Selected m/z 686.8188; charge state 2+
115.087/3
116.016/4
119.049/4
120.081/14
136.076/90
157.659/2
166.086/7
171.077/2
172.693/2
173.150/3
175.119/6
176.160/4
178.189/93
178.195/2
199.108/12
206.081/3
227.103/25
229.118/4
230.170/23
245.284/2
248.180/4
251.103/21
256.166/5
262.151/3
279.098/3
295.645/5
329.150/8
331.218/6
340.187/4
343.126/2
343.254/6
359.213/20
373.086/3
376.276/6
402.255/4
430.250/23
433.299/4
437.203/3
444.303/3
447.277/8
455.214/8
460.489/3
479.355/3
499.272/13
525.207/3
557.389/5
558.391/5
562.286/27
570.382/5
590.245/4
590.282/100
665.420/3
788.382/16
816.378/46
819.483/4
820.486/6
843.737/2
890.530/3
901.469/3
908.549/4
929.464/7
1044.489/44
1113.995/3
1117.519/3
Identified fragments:
mz,ion
166.086,y1 +F
329.150,y2 +Y
359.213,b1 +(tmt)-E
430.250,b2 +A
590.282,b3 +C(cam)
816.378,b5 +PE
929.464,b6 +L
1044.489,b7 +D
331.218,a1
402.255,a2
562.286,a3
788.382,a5
901.469,a6
199.108,int(PE-CO)
227.103,int(PE)
229.118,int(LD)
251.103,int(DY-CO)
279.098,int(DY)
340.187,int(PEL)
455.214,int(PELD)
120.081,imm(F)
136.076,imm(Y)
230.170,intact tag
Sequence: (tmt)-EAC(cam)PELDYF, almost certain
Monoisotopic mass: 1371.6220 Da; Matched intensity: 67%; Backbone bonds with an ion: 7 of 8; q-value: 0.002; Protein: Fatty acid synthase (FASN, P49327); Position in protein: 2008-2016; Protein's organism: Homo sapiens; Cleavage: one end was not made by the enzyme; Stretches of unproven order: P4-E5

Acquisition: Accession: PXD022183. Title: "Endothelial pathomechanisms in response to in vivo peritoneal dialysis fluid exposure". Taxon: Homo sapiens. Proteolytic enzyme: trypsin. The fragmentation method was HCD, and the measurements were made on Q Exactive.